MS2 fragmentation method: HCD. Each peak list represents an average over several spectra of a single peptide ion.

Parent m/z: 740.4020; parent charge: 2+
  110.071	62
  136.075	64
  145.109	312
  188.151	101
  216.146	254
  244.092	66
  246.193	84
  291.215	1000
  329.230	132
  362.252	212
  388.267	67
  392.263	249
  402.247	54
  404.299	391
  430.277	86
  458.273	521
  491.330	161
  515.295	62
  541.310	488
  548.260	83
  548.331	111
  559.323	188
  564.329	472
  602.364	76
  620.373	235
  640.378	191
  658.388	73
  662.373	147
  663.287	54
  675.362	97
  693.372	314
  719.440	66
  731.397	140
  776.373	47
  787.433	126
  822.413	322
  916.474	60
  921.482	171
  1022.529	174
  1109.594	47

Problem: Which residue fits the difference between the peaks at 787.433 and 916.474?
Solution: The difference is 129.041, which corresponds to glutamate (E), residue mass 129.043.

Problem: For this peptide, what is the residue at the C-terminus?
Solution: Lysine, i.e. K.

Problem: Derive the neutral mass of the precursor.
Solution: The neutral mass is 1478.789 Da, from (m/z − 1.00728) × 2.

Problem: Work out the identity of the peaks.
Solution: tag ion at 145.109, a1 at 188.151, b1 at 216.146, y1 at 291.215, b2 at 329.230, y2 at 404.299, a3 at 430.277, b3 at 458.273, b4-H2O at 541.310, b4 at 559.323, y3 at 564.329, b5-H2O at 640.378, b5 at 658.388, y4-H2O at 675.362, y4 at 693.372, parent-H2O 2+ at 731.397, b6 at 787.433, y5 at 822.413, b7 at 916.474, y6 at 921.482, y7 at 1022.529

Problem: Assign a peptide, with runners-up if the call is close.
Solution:
1) [iTRAQ4plex]-AIETVEEC[Carbamidomethyl]LK[iTRAQ4plex], probability 99%